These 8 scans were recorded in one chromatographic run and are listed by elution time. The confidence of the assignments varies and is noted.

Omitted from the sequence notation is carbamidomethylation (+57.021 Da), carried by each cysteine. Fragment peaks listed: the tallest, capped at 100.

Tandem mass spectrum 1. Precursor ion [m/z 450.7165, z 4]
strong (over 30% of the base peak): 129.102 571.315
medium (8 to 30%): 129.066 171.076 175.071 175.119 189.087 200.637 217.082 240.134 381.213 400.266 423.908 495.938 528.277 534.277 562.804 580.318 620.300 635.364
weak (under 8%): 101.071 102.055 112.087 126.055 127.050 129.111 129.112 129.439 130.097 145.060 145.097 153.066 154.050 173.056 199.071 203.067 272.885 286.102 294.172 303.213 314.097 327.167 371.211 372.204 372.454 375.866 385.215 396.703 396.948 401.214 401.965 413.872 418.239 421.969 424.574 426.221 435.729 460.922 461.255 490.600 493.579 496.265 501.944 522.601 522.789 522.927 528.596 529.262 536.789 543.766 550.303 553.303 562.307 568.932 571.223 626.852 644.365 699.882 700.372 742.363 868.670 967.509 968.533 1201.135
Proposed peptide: TDSEKPFRGSQS[Phospho]PKR (probable, 85%); or TDSEKPFRGS[Phospho]QSPKR (outside chance, 15%)
The site of the modification is ambiguous.
Calculated monoisotopic mass: 1798.8363 Da; Source protein: Thyroid hormone receptor-associated protein 3 (THRAP3, Q9Y2W1)
Peak assignments (best match):
101.071  immonium Q
102.055  immonium E
112.087  immonium R-NH3
127.050  internal GS-H2O
129.112  immonium R
145.060  internal GS
175.071  internal DS-CO
175.119  y1
189.087  a2
199.071  b2-H2O
200.637  y3^2
203.067  internal DS
217.082  b2
286.102  b3-H2O
303.213  y2
371.211  y7-H3PO4^2
400.266  y3
413.872  y10^3
426.221  precursor-H3PO4^4
522.789  y9-H3PO4^2
528.596  y13^3
571.315  y10-H3PO4^2
620.300  y10^2
635.364  y11-H3PO4^2
699.882  y12-H3PO4^2

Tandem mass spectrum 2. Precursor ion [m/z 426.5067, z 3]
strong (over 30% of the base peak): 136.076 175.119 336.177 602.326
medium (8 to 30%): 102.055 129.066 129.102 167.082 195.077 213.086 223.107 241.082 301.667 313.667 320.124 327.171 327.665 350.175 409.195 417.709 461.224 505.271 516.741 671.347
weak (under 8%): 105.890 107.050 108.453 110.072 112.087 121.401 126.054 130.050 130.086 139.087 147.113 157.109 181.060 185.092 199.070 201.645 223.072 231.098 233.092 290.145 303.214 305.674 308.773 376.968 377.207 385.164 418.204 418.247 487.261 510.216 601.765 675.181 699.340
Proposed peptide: EESYS[Phospho]PSKDR (secure, 99%)
Calculated monoisotopic mass: 1276.4973 Da; Source protein: Remodeling and spacing factor 1 (RSF1, Q96T23)
Peak assignments:
102.055  a1
112.087  immonium R-NH3
136.076  immonium Y
157.109  y1-H2O
167.082  internal PS-H2O
175.119  y1
185.092  internal PS
231.098  a2
241.082  b2-H2O
290.145  y2
301.667  y5^2
336.177  y6-H3PO4^2
385.164  y6^2
417.709  y7-H3PO4^2
418.247  y3
461.224  y8-H3PO4^2
487.261  y4-H2O
505.271  y4
510.216  y8^2
602.326  y5
671.347  y6-H3PO4

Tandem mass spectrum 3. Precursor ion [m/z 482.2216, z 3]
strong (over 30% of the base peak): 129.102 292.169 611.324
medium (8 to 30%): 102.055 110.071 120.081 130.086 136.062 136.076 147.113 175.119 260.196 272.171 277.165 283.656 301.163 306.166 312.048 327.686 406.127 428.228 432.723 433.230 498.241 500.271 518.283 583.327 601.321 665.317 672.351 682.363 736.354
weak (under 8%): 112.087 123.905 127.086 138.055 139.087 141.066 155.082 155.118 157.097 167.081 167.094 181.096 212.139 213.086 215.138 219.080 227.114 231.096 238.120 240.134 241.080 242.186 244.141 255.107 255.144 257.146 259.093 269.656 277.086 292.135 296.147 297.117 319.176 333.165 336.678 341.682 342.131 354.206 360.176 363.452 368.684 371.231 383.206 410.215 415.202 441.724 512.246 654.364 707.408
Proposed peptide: SRQGS[Phospho]LAM[Oxidation]EELK (probable, 95%)
Calculated monoisotopic mass: 1443.6429 Da; Source protein: Leukosialin (SPN, P16150)
Peak assignments:
102.055  immonium E
112.087  immonium R-NH3
129.102  y1-H2O
130.086  y1-NH3
147.113  y1
227.114  b2-NH3
242.186  y2-H2O
244.141  b2
260.196  y2
301.163  y5-CH4SO^2
306.166  b6-H3PO4^2
333.165  y5^2
341.682  b7-H3PO4^2
368.684  y6^2
371.231  y3-H2O
406.127  internal M[Oxidation]EE
415.202  b8-H3PO4^2
498.241  b5-H3PO4
500.271  y4-H2O
518.283  y4
601.321  y5-CH4SO
611.324  b6-H3PO4
665.317  y5
682.363  b7-H3PO4
736.354  y6

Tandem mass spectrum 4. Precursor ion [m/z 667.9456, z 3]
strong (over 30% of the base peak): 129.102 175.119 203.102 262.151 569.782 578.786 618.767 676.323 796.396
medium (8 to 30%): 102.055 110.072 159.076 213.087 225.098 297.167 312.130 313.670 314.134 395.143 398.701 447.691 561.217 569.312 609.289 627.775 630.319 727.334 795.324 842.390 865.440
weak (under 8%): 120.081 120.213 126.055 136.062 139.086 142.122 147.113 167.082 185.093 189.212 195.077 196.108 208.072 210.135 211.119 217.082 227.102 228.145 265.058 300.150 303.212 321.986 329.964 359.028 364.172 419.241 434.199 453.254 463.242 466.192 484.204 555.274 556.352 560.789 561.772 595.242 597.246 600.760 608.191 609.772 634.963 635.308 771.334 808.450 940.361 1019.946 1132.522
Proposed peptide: SHSPSSPDPDTPS[Phospho]PVGDSR (probable, 90%)
Calculated monoisotopic mass: 2000.8113 Da; Source protein: Stromal interaction molecule 1 (STIM1, Q13586)
Peak assignments:
110.072  immonium H
175.119  y1
225.098  b2
262.151  y2
312.130  b3
314.134  internal PDT
398.701  y8-H3PO4^2
434.199  y4
447.691  y8^2
484.204  internal PSSPD
595.242  y11-H2O^2
630.319  y6
795.324  b8
796.396  y8-H3PO4

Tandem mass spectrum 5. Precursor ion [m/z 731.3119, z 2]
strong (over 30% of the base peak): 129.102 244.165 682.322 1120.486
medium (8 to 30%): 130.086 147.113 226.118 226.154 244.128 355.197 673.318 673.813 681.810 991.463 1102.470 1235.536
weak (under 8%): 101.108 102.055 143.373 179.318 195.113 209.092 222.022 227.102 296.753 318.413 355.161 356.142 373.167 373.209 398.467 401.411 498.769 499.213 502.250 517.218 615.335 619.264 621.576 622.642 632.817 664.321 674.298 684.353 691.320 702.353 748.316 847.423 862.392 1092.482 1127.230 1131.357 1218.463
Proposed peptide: KDEGSYS[Phospho]LEEPK (probable, 95%); or KDEGS[Phospho]YSLEEPK (outside chance, 5%)
The site of the modification is ambiguous.
Calculated monoisotopic mass: 1460.6072 Da; Source protein: Syndecan-1 (SDC1, P18827)
Peak assignments (best match):
101.108  a1
102.055  immonium E
129.102  y1-H2O
130.086  y1-NH3
147.113  y1
226.118  b2-H2O
226.154  y2-H2O
227.102  b2-NH3
244.128  b2
244.165  y2
355.161  b3-H2O
355.197  y3-H2O
356.142  b3-NH3
373.167  b3
373.209  y3
499.213  b5-H2O
502.250  y4
517.218  b5
615.335  y5
682.322  precursor-H3PO4^2
684.353  y6-H3PO4
847.423  y7-H3PO4
862.392  b8-H3PO4
991.463  y9-H3PO4
1120.486  b10-H3PO4
1218.463  b10
1235.536  y11-H3PO4

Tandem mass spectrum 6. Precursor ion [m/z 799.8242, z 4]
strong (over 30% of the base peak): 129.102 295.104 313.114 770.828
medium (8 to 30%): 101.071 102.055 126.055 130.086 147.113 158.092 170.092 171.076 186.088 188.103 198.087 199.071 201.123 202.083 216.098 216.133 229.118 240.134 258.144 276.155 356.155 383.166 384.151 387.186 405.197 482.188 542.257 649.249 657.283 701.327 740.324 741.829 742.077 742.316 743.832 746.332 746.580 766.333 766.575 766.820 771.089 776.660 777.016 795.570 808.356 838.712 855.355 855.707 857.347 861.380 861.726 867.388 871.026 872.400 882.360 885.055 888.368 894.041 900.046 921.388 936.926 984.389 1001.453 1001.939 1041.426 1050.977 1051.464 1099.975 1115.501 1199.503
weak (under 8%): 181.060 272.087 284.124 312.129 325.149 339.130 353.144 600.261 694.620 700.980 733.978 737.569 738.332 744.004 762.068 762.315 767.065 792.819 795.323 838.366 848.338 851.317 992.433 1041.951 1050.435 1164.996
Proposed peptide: QSNASS[Phospho]DVEVEEKETSVSKEDT[Phospho]DHEEK (uncertain, 50%); or QSNAS[Phospho]SDVEVEEKETSVSKEDT[Phospho]DHEEK (outside chance, 30%); or QSNASS[Phospho]DVEVEEKETSVS[Phospho]KEDTDHEEK (outside chance, 10%); or QSNAS[Phospho]SDVEVEEKETSVS[Phospho]KEDTDHEEK (outside chance, 5%)
The site of the modification is ambiguous.
Source protein: PC4 and SFRS1-interacting protein (PSIP1, O75475)
Peak assignments (best match):
101.071  a1
102.055  immonium E
129.102  y1-H2O
130.086  y1-NH3
147.113  y1
158.092  internal NA-CO
186.088  internal NA
188.103  a2
198.087  b2-H2O
199.071  b2-NH3
201.123  internal VE-CO
202.083  internal SN
216.098  b2
216.133  internal SK
229.118  internal VE
258.144  y2-H2O
276.155  y2
312.129  b3-H2O
313.114  b3-NH3
383.166  b4-H2O
384.151  b4-NH3
387.186  y3-H2O
405.197  y3
542.257  y4
600.261  y10-H3PO4^2
649.249  y10^2
657.283  y5
740.324  y6-H3PO4
743.832  y13-H3PO4^2
776.660  y19^3
792.819  y13^2
795.323  precursor-H2O^4
795.570  precursor-NH3^4
808.356  b15-H3PO4^2
848.338  b15-H2O^2
855.355  y7-H3PO4
857.347  b15^2
872.400  y15-H3PO4^2
921.388  y15^2
936.926  y16-H3PO4^2
984.389  y8-H3PO4
1001.453  y17-H3PO4^2
1041.426  y17-H2O^2
1050.435  y17^2
1050.977  y18-H3PO4^2
1099.975  y18^2
1115.501  y19-H3PO4^2

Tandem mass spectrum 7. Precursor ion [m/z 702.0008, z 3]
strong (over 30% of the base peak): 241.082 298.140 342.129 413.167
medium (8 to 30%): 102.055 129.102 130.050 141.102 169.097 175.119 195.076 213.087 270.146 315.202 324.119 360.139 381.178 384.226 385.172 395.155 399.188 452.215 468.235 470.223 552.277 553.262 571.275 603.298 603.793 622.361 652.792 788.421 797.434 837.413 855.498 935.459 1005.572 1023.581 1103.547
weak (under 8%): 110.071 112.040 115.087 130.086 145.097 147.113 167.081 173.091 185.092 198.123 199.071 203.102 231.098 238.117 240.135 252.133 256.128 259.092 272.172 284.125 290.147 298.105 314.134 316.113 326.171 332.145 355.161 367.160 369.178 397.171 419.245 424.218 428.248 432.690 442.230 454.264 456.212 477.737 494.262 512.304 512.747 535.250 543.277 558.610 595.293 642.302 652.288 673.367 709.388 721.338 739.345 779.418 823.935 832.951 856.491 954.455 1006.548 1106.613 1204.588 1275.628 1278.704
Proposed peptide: [Acetyl]-SETAPAETATPAPVEKS[Phospho]PAK (secure, 99%)
Calculated monoisotopic mass: 2102.9773 Da; Source protein: Histone H1.5 (H1-5, P16401)
Peak assignments:
102.055  a1
129.102  y1-H2O
130.050  b1
130.086  y1-NH3
141.102  internal AP-CO
145.097  internal TA-CO
147.113  y1
169.097  internal AP
173.091  internal TA
231.098  a2
240.135  internal APA
241.082  b2-H2O
252.133  internal TAP-H2O
259.092  b2
270.146  internal TAP
298.140  internal PAE
315.202  y3
326.171  internal PVE
332.145  a3
342.129  b3-H2O
360.139  b3
369.178  internal APAE
384.226  y4-H3PO4
399.188  internal ETAP
413.167  b4-H2O
419.245  y8-H3PO4^2
454.264  internal PVEK
468.235  y8^2
470.223  internal PAETA
494.262  internal PAPVE
543.277  y10-H2O^2
552.277  y10^2
571.275  internal PAETAT
721.338  y6-H2O
739.345  y6
788.421  y16-H3PO4^2
823.935  y17-H3PO4^2
837.413  y16^2
935.459  y8
1005.572  y10-H3PO4
1103.547  y10
1106.613  y11-H3PO4
1204.588  y11
1275.628  y12
1278.704  y13-H3PO4

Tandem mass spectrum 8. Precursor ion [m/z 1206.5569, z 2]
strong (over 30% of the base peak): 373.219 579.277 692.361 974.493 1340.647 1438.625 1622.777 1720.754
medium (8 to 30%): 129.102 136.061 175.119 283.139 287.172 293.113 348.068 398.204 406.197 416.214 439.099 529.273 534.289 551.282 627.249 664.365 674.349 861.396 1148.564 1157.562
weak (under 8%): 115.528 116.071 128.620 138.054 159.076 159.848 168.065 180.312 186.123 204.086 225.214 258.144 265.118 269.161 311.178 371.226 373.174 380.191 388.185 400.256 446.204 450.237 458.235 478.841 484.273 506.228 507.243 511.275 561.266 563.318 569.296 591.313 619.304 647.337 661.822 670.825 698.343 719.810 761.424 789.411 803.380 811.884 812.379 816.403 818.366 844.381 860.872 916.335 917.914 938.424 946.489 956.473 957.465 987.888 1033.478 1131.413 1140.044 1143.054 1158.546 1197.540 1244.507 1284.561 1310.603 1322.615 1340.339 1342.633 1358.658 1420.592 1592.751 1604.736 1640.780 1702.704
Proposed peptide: TGKEYIPGQPPLSQSSDSS[Phospho]PTR (favoured, 70%); or TGKEYIPGQPPLSQSSDS[Phospho]SPTR (outside chance, 30%)
The site of the modification is ambiguous.
Source protein: Bifunctional glutamate/proline--tRNA ligase (EPRS1, P07814)
Peak assignments (best match):
159.076  b2
175.119  y1
186.123  internal GK
258.144  internal KE
265.118  internal EY-CO
269.161  b3-H2O
283.139  internal PGQ
287.172  b3
293.113  internal EY
373.219  y3
380.191  internal PGQP
388.185  internal EYI-H2O
398.204  b4-H2O
406.197  internal EYI
416.214  b4
529.273  y5-H3PO4
534.289  internal KEYI
551.282  a5
561.266  b5-H2O
579.277  b5
627.249  y5
664.365  a6
670.825  y13-H3PO4^2
674.349  b6-H2O
692.361  b6
719.810  y13^2
789.411  b7
811.884  y16-H3PO4^2
812.379  y16-H3PO4^2 13C
818.366  y8-H3PO4
860.872  y16^2
916.335  y8
956.473  b9-H2O
957.465  b9-NH3
974.493  b9
1157.562  precursor-H3PO4^2
1197.540  precursor-H2O^2
1244.507  y11
1340.647  y13-H3PO4
1420.592  y13-H2O
1438.625  y13
1622.777  y16-H3PO4
1720.754  y16

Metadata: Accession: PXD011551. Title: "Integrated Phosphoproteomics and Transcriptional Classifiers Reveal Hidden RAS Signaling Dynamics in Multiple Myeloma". Sampled organism(s): Homo sapiens. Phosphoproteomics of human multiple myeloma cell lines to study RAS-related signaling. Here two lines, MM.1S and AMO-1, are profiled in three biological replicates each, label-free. Sample details: health: multiple myeloma; strain: AMO-1; extract: phosphopeptide enrichment (Fe3+-IMAC). The protein sample was treated with trypsin for digestion. Measured on Q Exactive Plus (HCD).